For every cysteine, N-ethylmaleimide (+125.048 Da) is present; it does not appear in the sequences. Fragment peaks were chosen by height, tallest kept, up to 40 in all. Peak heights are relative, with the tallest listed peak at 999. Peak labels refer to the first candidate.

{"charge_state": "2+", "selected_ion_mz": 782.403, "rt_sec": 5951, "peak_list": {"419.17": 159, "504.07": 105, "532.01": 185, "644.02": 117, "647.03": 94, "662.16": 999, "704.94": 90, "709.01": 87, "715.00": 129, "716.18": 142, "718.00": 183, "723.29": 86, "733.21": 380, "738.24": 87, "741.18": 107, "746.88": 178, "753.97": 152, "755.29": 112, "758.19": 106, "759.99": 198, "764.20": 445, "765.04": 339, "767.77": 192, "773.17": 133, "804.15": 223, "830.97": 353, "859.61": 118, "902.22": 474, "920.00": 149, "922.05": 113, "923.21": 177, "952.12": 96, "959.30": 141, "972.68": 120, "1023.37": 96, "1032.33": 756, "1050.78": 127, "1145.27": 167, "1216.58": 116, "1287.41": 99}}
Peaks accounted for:
662.16: y6
733.21: y7 +A
804.15: y8 +A
1032.33: y9 +C
1145.27: y10 +I
1216.58: y11 +A
1287.41: y12 +A
419.17: b4
532.01: b5 +I
759.99: b6 +C
830.97: b7 +A
902.22: b8 +A
716.18: y7-NH3
504.07: a5
644.02: y6-H2O or y12++
773.17: precursor-H2O++
Best hit: YIAAICAAPSVFGR
How sure: 0.99
Mods: only the fixed ones
Chemical formula: C72H110N18O19S
Calculated monoisotopic mass: 1562.7915 Da
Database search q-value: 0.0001
Order taken from the database: Y1-I2, P9-R14

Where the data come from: Proteins were cut into peptides with trypsin. The measurements used Orbitrap Fusion Lumos as the mass spectrometer and CID for fragmentation. The fragment scans are low resolution (about ±0.5 m/z).